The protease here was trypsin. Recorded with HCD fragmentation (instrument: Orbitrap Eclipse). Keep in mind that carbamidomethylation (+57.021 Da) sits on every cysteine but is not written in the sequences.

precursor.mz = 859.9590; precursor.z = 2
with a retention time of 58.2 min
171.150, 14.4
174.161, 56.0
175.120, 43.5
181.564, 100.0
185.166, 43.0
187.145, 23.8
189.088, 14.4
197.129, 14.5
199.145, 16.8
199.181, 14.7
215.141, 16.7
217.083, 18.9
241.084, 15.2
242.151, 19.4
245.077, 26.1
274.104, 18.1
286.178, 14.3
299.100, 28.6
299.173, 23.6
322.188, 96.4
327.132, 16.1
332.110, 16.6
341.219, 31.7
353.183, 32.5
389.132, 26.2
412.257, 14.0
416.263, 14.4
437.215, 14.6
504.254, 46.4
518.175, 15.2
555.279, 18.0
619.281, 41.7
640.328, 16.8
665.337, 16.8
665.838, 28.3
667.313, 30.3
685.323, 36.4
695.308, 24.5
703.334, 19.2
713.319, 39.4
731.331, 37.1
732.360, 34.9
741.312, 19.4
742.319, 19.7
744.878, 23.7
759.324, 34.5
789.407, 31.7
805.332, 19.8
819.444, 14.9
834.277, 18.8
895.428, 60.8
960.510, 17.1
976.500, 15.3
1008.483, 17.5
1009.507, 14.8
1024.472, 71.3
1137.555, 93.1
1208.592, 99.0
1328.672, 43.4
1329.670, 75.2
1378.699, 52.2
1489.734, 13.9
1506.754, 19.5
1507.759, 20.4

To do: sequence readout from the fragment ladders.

Neutral mass 1717.903 Da (precursor m/z 859.9590, 2+).

Beginning at water plus a proton (19.018), read the y ions from the C-terminus:
y1 175.120: +156.102 = R
y 504.254: +329.134 = unidentified residues
y 619.281: +115.027 = D
y 732.360: +113.079 = L/I
y 895.428: +163.068 = Y
y 1024.472: +129.044 = E
y 1137.555: +113.083 = L/I
y 1208.592: +71.037 = A
y 1378.699: +170.107 = a gap that fits A + V, or G + L/I (order open)
y 1506.754: +128.055 = Q
From the last y ion to the whole peptide (MH+): 212.16 = a gap that fits L/I + V (order open)

From these steps alone: {212.16}Q{170.107}ALEYLD{329.134}R. I and L are not distinguished.

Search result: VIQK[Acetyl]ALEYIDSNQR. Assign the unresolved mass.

212.16 = VI (calculated 212.152)
170.107 = K[Acetyl] (calculated 170.106)
329.134 = SNQ (calculated 329.134)
Peptide mass: 1717.900 Da (calculated).

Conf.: firm
Marked peaks:
* 175.120 = y1
* 185.166 = a2
* 341.219 = b3
* 412.257 = int. IQK[Acetyl]
* 504.254 = y4
* 619.281 = y5
* 732.360 = y6
* 744.878 = y12-H2O++
* 895.428 = y7
* 1024.472 = y8
* 1137.555 = y9
* 1208.592 = y10
* 1378.699 = y11
* 1489.734 = y12-NH3
* 1506.754 = y12
* 1507.759 = y12 M+1